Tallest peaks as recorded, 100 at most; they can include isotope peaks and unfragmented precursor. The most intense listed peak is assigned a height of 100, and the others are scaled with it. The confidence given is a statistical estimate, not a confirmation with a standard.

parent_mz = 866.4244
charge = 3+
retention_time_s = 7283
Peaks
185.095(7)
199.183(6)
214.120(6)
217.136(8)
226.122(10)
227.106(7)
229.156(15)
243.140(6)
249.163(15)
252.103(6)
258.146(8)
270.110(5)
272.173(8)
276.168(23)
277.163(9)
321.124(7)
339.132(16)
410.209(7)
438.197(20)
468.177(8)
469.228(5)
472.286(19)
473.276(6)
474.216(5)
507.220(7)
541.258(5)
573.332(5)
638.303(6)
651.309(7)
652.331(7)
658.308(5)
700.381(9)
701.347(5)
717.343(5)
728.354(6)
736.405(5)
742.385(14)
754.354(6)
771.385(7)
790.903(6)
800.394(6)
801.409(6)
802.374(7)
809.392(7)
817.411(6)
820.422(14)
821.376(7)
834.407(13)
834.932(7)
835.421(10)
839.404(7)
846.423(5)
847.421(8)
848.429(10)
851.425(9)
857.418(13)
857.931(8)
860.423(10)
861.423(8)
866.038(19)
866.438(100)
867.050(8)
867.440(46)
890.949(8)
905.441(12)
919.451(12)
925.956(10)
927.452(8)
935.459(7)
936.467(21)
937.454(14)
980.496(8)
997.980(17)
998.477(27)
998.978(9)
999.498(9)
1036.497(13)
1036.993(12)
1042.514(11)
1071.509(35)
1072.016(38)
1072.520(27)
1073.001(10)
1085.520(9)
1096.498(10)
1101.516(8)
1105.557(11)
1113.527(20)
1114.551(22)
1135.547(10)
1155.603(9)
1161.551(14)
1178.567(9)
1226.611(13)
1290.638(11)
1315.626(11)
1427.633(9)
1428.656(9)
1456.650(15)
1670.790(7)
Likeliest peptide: DGPSVFGSFFLQHC[Carbamidomethyl]VTMNTPVEK
P(correct): 90%
Mods: carbamidomethylation on C14
Precursor mass error: +16.3 ppm
Cleavages seen: 10 of 22
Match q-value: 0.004
Taxon: Homo sapiens
Neutral mass: 2596.251 Da
Order not shown by the fragments: D1-P3, S4-V5, G7-S8, F9-Q12, C14-V15, T16-N18, P20-V21, E22-K23
Assigned peaks:
ion	m/z
y_18++ 13C	1072.016
y_18++	1071.509
y_18++ 13C2	1072.520
y_17++ 13C	998.477
b_5-H2O	438.197
y_4	472.286
y_17++	997.980
b_4-H2O	339.132
b_21++	1161.551
y_8	919.451
y_11	1315.626
p-H2O+++	860.423
y_15++	925.956
y_17++ 13C2	998.978
y_10	1178.567
y_2-H2O	258.146
b_3-H2O	252.103
y_7-H2O	800.394
b_3	270.110
y_5	573.332
y_11++	658.308
b_13-H2O++	701.347

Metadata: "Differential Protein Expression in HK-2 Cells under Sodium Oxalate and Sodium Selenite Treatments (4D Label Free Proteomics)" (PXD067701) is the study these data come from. This sample is of Homo sapiens origin. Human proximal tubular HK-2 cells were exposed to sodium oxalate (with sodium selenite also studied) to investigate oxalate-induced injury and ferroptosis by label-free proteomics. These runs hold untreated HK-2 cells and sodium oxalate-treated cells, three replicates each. Sample details: strain: HK-2; material: cells; treatment: sodium oxalate. The protein sample was treated with trypsin for digestion. MS/MS on Q Exactive, fragmentation by HCD.